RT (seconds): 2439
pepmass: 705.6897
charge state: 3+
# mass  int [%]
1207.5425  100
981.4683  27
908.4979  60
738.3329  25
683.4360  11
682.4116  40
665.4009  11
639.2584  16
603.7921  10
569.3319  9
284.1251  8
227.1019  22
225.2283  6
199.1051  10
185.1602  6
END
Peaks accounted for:
639.2584 y5
738.3329 y6 +V
981.4683 y9 +GSV
1207.5425 y11 +PE
569.3319 b5
682.4116 b6 +L
908.4979 b8 +PE
199.1051 EP-CO internal
227.1019 EP internal
284.1251 PEG internal
Sequence: KEPLTLPEPEGSVVTM(+15.99)N(+0.98)EK
Conf.: probable, 85%
Modifications: oxidation on M16 and deamidation on N17
Molecular formula: C91H151N21O34S
Mass error: +0.9 ppm
Intensity explained: 88%
Source protein: Protein held out wings (how, O01367)
Species: Drosophila melanogaster
Neutral mass: 2114.047 Da
Order not fixed by the main ion series: K1-T5, P7-E8, P9-E10, G11-V13, T15-K19

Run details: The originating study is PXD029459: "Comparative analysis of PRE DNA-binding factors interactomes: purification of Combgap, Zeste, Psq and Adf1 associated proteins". The sample under study is from Drosophila melanogaster. Affinity purification coupled to mass spectrometry was used to identify proteins associated with four Polycomb Response Element DNA-binding factors (Combgap, Psq, Zeste and Adf1) in Drosophila. Nuclear extracts from S2 cells were immunoprecipitated with polyclonal antibodies against each factor or with non-immune rabbit IgG as a control, each in triplicate. Proteins were subjected to digestion with trypsin. Which instrument? Orbitrap Fusion Lumos.